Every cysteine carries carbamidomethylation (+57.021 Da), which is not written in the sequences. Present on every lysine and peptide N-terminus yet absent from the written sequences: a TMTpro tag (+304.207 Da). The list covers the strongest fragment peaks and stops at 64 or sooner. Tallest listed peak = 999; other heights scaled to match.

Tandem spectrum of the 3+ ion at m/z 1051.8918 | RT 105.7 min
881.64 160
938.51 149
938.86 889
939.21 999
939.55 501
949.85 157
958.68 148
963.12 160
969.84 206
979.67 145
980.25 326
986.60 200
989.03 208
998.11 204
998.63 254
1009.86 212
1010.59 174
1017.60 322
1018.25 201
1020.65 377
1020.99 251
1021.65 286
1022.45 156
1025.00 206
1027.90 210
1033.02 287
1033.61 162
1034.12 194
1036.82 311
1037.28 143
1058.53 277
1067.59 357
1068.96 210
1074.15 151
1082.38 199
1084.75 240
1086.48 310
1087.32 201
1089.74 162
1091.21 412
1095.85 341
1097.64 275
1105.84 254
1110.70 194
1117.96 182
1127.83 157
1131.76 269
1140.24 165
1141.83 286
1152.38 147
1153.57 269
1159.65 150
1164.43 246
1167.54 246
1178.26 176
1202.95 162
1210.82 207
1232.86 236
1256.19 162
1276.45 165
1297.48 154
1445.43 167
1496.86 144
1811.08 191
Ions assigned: nothing assigned
Candidates, best first: unassigned

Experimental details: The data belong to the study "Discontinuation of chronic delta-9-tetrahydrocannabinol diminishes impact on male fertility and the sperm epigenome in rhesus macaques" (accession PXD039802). The sample was taken from Macaca mulatta. Sample conditions: run type: fraction series; material: seminal fluid; mixed conditions: pre-THC, moderate THC, heavy THC and post-discontinuation samples plus pooled reference. The proteins were cleaved with trypsin. The mass spectrometer was Orbitrap Fusion. Fragment m/z values are accurate only to about 0.5.